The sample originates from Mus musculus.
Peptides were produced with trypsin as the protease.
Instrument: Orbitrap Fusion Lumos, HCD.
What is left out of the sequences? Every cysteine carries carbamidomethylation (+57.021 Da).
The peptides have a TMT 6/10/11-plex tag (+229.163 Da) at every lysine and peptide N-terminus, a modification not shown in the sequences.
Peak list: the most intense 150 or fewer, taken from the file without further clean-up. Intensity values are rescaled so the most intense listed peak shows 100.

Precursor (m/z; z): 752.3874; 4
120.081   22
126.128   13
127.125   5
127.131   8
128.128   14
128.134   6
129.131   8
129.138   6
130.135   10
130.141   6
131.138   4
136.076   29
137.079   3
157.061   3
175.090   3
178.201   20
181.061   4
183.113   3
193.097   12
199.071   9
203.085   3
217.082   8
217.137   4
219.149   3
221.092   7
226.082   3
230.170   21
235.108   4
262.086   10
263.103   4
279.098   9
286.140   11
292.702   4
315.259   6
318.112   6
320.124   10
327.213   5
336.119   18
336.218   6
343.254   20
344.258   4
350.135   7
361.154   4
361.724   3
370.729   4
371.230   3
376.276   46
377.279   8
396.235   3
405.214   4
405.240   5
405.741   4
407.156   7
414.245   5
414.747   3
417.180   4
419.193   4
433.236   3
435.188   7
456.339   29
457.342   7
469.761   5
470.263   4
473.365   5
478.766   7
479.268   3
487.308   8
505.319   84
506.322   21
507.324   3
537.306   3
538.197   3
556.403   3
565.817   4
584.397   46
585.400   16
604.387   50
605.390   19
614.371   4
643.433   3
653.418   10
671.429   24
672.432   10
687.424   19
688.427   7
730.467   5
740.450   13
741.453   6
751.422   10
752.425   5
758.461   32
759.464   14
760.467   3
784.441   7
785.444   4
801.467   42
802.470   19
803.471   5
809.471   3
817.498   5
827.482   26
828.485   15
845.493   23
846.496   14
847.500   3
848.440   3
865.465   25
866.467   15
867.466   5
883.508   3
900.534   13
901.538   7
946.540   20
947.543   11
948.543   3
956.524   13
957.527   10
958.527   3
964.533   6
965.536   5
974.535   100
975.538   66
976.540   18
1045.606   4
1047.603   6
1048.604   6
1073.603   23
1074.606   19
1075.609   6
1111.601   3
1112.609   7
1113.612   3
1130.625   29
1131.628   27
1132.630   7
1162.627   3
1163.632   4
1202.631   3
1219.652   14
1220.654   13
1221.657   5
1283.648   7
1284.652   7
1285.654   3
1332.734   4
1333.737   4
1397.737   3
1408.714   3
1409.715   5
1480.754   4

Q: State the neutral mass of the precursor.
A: The m/z less the proton mass (1.00728), all multiplied by 4, is 3005.520 Da.

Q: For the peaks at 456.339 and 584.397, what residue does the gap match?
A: The spacing of 128.058 matches glutamine (Q), whose residue mass is 128.059.

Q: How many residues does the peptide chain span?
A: 23 residues.

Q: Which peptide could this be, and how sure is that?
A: ILQSSSEVGYDAMLGDFVNM(ox)VEK
P(correct): 0.99
Runners-up: none in contention

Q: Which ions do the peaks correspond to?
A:
| m/z | ion |
|---|---|
| 376.276 | y1 +K |
| 505.319 | y2 +E |
| 604.387 | y3 +V |
| 865.465 | y5 +NM(ox) |
| 433.236 | y5^2 |
| 964.533 | y6 +V |
| 1111.601 | y7 +F |
| 1283.648 | y9 +GD |
| 343.254 | b1 +I |
| 456.339 | b2 +L |
| 584.397 | b3 +Q |
| 671.429 | b4 +S |
| 758.461 | b5 +S |
| 845.493 | b6 +S |
| 974.535 | b7 +E |
| 1073.603 | b8 +V |
| 1130.625 | b9 +G |
| 1408.714 | b11 +YD |
| 487.308 | y2-H2O |
| 687.424 | y4-CH4SO |
| 801.467 | y5-CH4SO |
| 848.440 | y5-NH3 |
| 900.534 | y6-CH4SO |
| 1047.603 | y7-CH4SO |
| 1162.627 | y8-CH4SO |
| 1219.652 | y9-CH4SO |
| 1332.734 | y10-CH4SO |
| 653.418 | b4-H2O |
| 740.450 | b5-H2O |
| 827.482 | b6-H2O |
| 956.524 | b7-H2O |
| 1112.609 | b9-H2O |
| 315.259 | a1 |
| 556.403 | a3 |
| 643.433 | a4 |
| 730.467 | a5 |
| 817.498 | a6 |
| 946.540 | a7 |
| 1045.606 | a8 |
| 175.090 | internal-AM-CO |
| 193.097 | internal-GY-CO |
| 199.071 | internal-SE-H2O |
| 203.085 | internal-AM |
| 217.082 | internal-SE |
| 221.092 | internal-GY |
| 235.108 | internal-DF-CO |
| 262.086 | internal-NM(ox) |
| 263.103 | internal-DF |
| 279.098 | internal-YD |
| 286.140 | internal-EVG |
| 318.112 | internal-DAM |
| 320.124 | internal-GDF |
| 336.119 | internal-GYD |
| 350.135 | internal-YDA |
| 361.154 | internal-VNM(ox) |
| 407.156 | internal-GYDA |
| 417.180 | internal-MLGD |
| 419.193 | internal-GDFV |
| 435.188 | internal-VGYD |
| 120.081 | F immonium |
| 136.076 | Y immonium |
| 230.170 | intact tag |
| 126.128 | tag reporter |
| 127.125 | tag reporter |
| 127.131 | tag reporter |
| 128.128 | tag reporter |
| 128.134 | tag reporter |
| 129.131 | tag reporter |
| 129.138 | tag reporter |
| 130.135 | tag reporter |
| 130.141 | tag reporter |
| 131.138 | tag reporter |
| 137.079 | Y immonium M+1 |
| 344.258 | b1 M+1 |
| 377.279 | y1 M+1 |
| 457.342 | b2 M+1 |
| 506.322 | y2 M+1 |
| 507.324 | y2 M+2 |
| 585.400 | b3 M+1 |
| 605.390 | y3 M+1 |
| 672.432 | b4 M+1 |
| 688.427 | y4-CH4SO M+1 |
| 741.453 | b5-H2O M+1 |
| 759.464 | b5 M+1 |
| 760.467 | b5 M+2 |
| 802.470 | y5-CH4SO M+1 |
| 803.471 | y5-CH4SO M+2 |
| 828.485 | b6-H2O M+1 |
| 846.496 | b6 M+1 |
| 847.500 | b6 M+2 |
| 866.467 | y5 M+1 |
| 867.466 | y5 M+2 |
| 901.538 | y6-CH4SO M+1 |
| 947.543 | a7 M+1 |
| 948.543 | a7 M+2 |
| 957.527 | b7-H2O M+1 |
| 958.527 | b7-H2O M+2 |
| 965.536 | y6 M+1 |
| 975.538 | b7 M+1 |
| 976.540 | b7 M+2 |
| 1048.604 | y7-CH4SO M+1 |
| 1074.606 | b8 M+1 |
| 1075.609 | b8 M+2 |
| 1113.612 | b9-H2O M+1 |
| 1131.628 | b9 M+1 |
| 1132.630 | b9 M+2 |
| 1163.632 | y8-CH4SO M+1 |
| 1220.654 | y9-CH4SO M+1 |
| 1221.657 | y9-CH4SO M+2 |
| 1284.652 | y9 M+1 |
| 1285.654 | y9 M+2 |
| 1333.737 | y10-CH4SO M+1 |
| 1409.715 | b11 M+1 |

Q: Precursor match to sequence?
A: Using the theoretical m/z of 752.3856, one obtains an error of +2.4 ppm.

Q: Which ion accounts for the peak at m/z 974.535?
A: The signal at m/z 974.535 is annotated b7: the first 7 residues (ILQSSSE), charge 1+.

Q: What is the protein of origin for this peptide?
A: 60 kDa heat shock protein, mitochondrial (Hspd1, P63038), residues 494 to 516.

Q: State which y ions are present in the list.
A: y1, y2, y3, y5, y6, y7 and y9.